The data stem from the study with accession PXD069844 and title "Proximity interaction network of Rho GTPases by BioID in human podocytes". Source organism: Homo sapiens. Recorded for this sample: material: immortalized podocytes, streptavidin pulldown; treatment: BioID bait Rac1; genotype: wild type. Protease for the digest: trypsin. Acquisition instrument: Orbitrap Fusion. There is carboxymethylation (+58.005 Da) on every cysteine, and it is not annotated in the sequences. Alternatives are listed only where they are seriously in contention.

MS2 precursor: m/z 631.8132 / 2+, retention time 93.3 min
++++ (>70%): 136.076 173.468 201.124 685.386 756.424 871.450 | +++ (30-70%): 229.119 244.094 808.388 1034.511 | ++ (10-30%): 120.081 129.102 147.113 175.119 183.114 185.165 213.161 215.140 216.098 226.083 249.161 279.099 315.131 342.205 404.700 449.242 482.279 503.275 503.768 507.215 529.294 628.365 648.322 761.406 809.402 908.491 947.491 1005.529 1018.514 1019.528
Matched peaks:
175.119 → y1
529.294 → y2
628.365 → y3
685.386 → y4
756.424 → y5
871.450 → y6
1034.511 → y7
229.119 → b2
507.215 → b4
201.124 → a2
244.094 → int(DAG)
279.099 → int(YD)
136.076 → immonium Y
Top candidate: DLYDAGVK[+226.0776]R
Chance of being right: 0.90
Not ruled out: none found
Modified residues: biotinylation on K8
Molecular formula: C55H87N15O17S
Theoretical neutral mass: 1261.6125 Da
Error: -0.5 ppm
Intensity explained: 54%
Backbone bonds with an ion: 7 of 8
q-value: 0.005
Precursor neutral mass: 1261.612 Da
Stretches of unproven order: D1-L2